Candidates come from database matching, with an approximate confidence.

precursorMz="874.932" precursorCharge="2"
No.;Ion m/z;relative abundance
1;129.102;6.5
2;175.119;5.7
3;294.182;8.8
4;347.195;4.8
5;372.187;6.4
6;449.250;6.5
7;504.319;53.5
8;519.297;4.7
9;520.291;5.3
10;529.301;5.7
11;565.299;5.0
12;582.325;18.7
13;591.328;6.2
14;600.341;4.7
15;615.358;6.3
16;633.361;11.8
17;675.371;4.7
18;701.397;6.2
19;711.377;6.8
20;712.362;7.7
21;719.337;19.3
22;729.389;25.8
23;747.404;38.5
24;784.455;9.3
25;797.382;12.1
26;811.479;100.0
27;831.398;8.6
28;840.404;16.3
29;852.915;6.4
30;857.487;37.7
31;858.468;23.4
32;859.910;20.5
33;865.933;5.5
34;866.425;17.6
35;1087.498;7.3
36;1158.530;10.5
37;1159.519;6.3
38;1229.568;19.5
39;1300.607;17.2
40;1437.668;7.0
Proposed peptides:
  TPIHAAATNGHSEC(pam)LR: speculative
Fragment matches: y1 = 175.119; b3-H2O = 294.182; b4 = 449.250; b5 = 520.291; b6 = 591.328; y13++ = 719.337; y6-H2O = 797.382; p-H2O++ = 865.933; p-NH3++ = 866.425; y9 = 1087.498; y10 = 1158.530; y11 = 1229.568; y12 = 1300.607; y13 = 1437.668

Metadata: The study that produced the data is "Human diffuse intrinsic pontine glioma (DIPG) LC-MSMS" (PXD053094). The sample originates from Homo sapiens. Proteolysis: trypsin. The instrument in this experiment was Q Exactive HF; ions were fragmented by HCD.